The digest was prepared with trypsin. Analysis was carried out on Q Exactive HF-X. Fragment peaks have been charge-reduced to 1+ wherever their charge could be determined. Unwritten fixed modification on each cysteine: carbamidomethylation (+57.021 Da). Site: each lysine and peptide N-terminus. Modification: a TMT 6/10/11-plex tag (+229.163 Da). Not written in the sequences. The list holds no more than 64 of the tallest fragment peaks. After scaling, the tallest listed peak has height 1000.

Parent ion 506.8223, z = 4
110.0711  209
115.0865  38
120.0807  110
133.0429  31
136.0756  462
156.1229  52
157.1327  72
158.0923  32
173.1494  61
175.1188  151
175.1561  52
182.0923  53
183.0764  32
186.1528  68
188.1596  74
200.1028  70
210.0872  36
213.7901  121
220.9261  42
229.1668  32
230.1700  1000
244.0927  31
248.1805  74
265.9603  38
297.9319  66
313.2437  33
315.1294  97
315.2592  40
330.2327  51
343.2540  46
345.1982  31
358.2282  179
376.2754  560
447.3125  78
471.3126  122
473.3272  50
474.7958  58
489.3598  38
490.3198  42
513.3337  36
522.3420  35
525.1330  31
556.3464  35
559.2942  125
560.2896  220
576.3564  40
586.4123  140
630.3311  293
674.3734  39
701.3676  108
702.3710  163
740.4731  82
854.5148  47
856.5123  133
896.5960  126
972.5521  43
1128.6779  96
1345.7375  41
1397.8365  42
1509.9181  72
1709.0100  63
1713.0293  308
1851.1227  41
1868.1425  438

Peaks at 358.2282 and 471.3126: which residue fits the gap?
Spacing 113.0844 -> leucine or isoleucine (L/I), residue mass 113.0841.

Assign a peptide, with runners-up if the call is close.
QIGKQDYKK
Posterior probability: 95%

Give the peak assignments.
230.1700 -> cleaved tag, 376.2754 -> y1, 136.0756 -> immonium Y, 358.2282 -> b1, 896.5960 -> y3, 471.3126 -> b2, 1128.6779 -> b6, 330.2327 -> a1

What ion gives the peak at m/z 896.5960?
The ion observed at m/z 896.5960 is y3. It represents the last 3 residues (YKK), charge 1+.

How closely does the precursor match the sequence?
Theoretical m/z 506.8223; mass error 0.0 ppm.

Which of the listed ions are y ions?
y1 and y3.

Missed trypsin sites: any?
2, C-terminal to K4 and K8.